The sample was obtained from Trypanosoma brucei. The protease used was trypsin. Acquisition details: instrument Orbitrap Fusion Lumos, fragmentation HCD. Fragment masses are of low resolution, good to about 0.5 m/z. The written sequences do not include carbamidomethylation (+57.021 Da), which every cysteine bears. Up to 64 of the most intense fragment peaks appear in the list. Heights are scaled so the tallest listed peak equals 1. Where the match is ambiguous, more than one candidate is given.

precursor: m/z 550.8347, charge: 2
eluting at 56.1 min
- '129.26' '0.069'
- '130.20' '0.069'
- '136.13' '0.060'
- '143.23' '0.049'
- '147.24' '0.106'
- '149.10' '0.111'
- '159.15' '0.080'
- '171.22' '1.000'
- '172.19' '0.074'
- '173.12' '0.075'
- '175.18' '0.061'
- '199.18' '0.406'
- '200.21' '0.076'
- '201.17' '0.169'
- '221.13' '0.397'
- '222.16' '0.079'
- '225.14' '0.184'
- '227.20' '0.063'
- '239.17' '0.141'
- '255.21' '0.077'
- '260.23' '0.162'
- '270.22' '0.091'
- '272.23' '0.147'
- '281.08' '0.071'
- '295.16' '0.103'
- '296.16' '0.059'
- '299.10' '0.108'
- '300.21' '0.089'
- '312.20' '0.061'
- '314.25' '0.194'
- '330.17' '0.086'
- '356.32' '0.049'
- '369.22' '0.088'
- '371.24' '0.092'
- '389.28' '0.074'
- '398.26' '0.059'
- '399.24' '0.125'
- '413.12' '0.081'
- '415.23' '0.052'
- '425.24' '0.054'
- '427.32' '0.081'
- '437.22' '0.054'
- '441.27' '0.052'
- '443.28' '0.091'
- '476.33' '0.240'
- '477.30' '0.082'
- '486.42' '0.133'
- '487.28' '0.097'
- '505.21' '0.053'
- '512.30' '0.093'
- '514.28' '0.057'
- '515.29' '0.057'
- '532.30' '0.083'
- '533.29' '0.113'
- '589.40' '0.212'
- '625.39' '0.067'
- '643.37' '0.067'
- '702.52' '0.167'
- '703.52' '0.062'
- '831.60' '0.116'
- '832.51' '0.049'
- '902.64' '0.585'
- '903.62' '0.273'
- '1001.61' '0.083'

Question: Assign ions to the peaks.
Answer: 147.24 y1 | 260.23 y2 | 389.28 y3 | 476.33 y4 | 589.40 y5 | 295.16 y5^2 | 702.52 y6 | 831.60 y7 | 902.64 y8 | 1001.61 y9 | 199.18 b2 | 270.22 b3 | 399.24 b4 | 512.30 b5 | 625.39 b6 | 130.20 y1-17 | 171.22 a2 | 371.24 a4 or y3-18 | 477.30 y4 13C | 703.52 y6 13C | 832.51 y7 13C | 903.62 y8 13C

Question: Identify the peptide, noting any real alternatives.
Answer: VVAEILSELK - 0.99